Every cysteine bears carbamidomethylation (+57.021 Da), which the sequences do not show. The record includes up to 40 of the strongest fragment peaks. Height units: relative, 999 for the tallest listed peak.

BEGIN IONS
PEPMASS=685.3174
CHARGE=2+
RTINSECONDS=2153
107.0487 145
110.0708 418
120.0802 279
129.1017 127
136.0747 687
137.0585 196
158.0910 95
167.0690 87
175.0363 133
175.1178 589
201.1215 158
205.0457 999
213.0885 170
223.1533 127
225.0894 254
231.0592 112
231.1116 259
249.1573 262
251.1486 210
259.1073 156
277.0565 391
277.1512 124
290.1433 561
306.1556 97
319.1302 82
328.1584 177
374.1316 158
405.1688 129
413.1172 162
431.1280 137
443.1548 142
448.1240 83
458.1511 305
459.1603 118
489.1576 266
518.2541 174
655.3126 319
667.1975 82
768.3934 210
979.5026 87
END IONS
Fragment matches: y1 175.1178 | y2 290.1433 | y3 405.1688 | y4 518.2541 | y5 655.3126 | y5++ 328.1584 | y6 768.3934 | b2 259.1073 | b3 374.1316 | b4 489.1576 | y1-NH3 158.0910 | a2 231.1116 | internal-LH-CO 223.1533 | internal-DD 231.0592 | internal-LH 251.1486 | imm H 110.0708 | imm F 120.0802
Likeliest peptide: (pyro)-QFDDILHIDDR
Certainty: fairly confident
Alternatives: none in contention
Mods: cyclisation to pyroglutamate on the N-terminus
Elemental formula: C60H88N16O21
Calculated mass: 1368.6310 Da
Mass error: -7.8 ppm
Matched intensity: 46%
Source protein: Vacuolar import and degradation protein 27 (VID27, P40157)
Precursor neutral mass: 1368.620 Da

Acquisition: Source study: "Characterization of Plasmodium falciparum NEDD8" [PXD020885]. Derived from Saccharomyces cerevisiae. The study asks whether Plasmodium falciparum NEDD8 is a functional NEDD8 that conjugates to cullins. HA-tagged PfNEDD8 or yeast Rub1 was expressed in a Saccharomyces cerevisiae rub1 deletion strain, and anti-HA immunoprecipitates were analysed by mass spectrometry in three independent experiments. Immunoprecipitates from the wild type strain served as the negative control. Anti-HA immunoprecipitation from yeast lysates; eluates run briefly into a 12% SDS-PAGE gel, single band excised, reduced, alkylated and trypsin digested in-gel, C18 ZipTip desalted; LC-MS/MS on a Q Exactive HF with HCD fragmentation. Conditions of this sample: strain: BY4741; material: anti-HA immunoprecipitate of cell lysate; genotype: rub1 deletion expressing HA-tagged P. falciparum NEDD8; treatment: anti-HA immunoprecipitation; medium: YPD; extract: in-gel tryptic digest. Proteolysis was carried out with trypsin. The mass spectrometer used was Q Exactive HF, with HCD as the fragmentation method.